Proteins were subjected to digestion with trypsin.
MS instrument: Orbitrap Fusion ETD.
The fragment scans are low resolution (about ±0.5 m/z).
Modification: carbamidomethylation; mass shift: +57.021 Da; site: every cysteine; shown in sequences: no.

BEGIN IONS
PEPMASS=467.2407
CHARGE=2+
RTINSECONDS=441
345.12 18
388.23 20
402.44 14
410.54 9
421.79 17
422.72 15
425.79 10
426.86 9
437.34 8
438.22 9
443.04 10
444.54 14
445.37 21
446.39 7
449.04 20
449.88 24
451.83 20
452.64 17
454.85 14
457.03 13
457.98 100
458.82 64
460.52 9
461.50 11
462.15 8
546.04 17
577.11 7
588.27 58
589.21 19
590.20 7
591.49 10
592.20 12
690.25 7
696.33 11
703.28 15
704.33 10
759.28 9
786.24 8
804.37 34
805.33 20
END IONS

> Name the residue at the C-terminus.
The residue is lysine (K).

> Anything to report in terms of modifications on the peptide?
No, none to report.

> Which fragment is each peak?
345.12 is b3+ or y3+, 457.98 is parent-H2O++, 690.25 is b6+, 804.37 is y7+, 805.33 is y7+ M+1

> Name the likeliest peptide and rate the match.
{"EQSMLTPK": "strong"}